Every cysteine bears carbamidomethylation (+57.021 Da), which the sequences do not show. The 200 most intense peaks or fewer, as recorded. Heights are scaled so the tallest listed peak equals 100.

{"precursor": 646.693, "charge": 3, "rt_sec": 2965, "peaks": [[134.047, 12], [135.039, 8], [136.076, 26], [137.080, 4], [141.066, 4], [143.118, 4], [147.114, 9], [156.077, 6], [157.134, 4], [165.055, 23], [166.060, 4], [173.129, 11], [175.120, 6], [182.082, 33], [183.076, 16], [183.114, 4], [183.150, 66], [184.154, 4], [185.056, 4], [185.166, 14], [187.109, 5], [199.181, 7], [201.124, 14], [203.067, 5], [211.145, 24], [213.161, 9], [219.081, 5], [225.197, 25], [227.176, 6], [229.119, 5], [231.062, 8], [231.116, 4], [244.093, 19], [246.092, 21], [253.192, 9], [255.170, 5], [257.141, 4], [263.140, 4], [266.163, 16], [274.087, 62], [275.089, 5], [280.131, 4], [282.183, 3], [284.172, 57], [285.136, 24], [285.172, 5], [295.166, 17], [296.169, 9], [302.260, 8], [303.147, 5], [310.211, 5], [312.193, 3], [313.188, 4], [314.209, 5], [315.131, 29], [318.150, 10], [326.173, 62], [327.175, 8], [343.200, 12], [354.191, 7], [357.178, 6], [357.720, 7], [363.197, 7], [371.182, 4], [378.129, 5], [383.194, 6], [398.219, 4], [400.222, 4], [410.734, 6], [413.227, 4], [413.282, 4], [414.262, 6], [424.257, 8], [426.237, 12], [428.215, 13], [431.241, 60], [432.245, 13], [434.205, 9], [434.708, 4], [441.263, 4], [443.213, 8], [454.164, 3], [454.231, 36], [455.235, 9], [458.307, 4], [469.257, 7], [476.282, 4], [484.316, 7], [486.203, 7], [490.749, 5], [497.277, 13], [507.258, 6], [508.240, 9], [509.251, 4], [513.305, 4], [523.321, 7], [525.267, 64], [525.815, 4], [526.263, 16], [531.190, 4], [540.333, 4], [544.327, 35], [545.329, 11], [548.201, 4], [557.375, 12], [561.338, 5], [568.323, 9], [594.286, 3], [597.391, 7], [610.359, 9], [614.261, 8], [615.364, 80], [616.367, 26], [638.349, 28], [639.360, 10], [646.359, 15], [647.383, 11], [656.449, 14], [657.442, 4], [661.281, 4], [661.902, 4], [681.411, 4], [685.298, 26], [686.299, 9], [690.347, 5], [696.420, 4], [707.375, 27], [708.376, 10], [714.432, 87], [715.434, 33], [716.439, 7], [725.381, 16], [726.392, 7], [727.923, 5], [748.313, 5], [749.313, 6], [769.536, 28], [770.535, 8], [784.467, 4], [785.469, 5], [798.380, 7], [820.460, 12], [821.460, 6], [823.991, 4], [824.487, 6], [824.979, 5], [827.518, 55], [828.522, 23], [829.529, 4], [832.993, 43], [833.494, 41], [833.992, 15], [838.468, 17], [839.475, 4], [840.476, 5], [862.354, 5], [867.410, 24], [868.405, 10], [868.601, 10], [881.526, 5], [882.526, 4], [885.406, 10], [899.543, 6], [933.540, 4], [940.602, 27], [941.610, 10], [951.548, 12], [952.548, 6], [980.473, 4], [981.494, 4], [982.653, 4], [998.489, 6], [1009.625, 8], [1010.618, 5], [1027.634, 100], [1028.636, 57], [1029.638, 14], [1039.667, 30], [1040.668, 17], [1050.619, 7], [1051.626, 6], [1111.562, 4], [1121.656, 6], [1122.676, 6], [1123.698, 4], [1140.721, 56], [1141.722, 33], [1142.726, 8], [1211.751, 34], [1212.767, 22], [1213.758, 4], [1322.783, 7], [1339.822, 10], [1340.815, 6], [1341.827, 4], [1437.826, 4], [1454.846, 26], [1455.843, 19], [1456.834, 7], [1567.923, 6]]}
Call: (ac)-ACPLDQAISLLVAIFHK (confidence 99%)
PTMs: acetylation on the N-terminus; Calculated mass: 1937.0445 Da; Source protein: Protein S100-A6 (S100A6, O77691); Protein's organism: Equus caballus; Neutral mass: 1937.057 Da; Order not shown by the fragments: A1-C2
Peak labels:
y_1 147.114
int. IS-28 173.129
int. IS-18 183.114
int. PL-28 183.150
int. PL-28 iso1 184.154
int. LV-28 185.166
int. LL-28 199.181
int. IS 201.124
int. PL 211.145
int. LV 213.161
int. LL 227.176
int. LD 229.119
int. DQ 244.093
a_2 246.092
int. FH-28 257.141
y_2-18 266.163
b_2 274.087
b_2 iso1 275.089
y_2 284.172
int. FH 285.136
y_2 iso1 285.172
int. QAI 313.188
int. ISL 314.209
int. DQA 315.131
int. PLD 326.173
int. PLD iso1 327.175
int. LDQ 357.178
y_6^2 357.720
int. IFH 398.219
int. QAIS 400.222
y_7^2 414.262
int. LDQA 428.215
y_3 431.241
y_3 iso1 432.245
int. PLDQ 454.231
int. PLDQ iso1 455.235
int. AIFH 469.257
int. CPLD 486.203
int. PLDQA 525.267
y_4 544.327
y_4 iso1 545.329
y_5 615.364
y_5 iso1 616.367
int. PLDQAI 638.349
y_12-17^2 661.902
y_6 714.432
y_6 iso1 715.434
y_6 iso2 716.439
y_13^2 727.923
y_14^2 784.467
y_15-18^2 823.991
y_15-17^2 824.487
y_7 827.518
y_7 iso1 828.522
y_7 iso2 829.529
y_15^2 832.993
y_15^2 iso1 833.494
y_15^2 iso2 833.992
y_8 940.602
y_8 iso1 941.610
y_9-18 1009.625
y_9 1027.634
y_9 iso1 1028.636
y_9 iso2 1029.638
y_10-17 1123.698
y_10 1140.721
y_10 iso1 1141.722
y_10 iso2 1142.726
y_11 1211.751
y_12-17 1322.783
y_12 1339.822
y_12 iso1 1340.815
y_12 iso2 1341.827
y_13-17 1437.826
y_13 1454.846
y_13 iso1 1455.843
y_13 iso2 1456.834
y_14 1567.923

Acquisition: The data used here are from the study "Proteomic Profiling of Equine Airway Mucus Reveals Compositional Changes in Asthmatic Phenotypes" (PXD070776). Source organism: Equus caballus. Conditions of this sample: material: airway mucus from bronchoalveolar lavage fluid; extract: Alcian Blue precipitated mucus pellet, FASP tryptic digest. The proteins were cleaved with trypsin. Instrument = Q Exactive HF; fragmentation = HCD.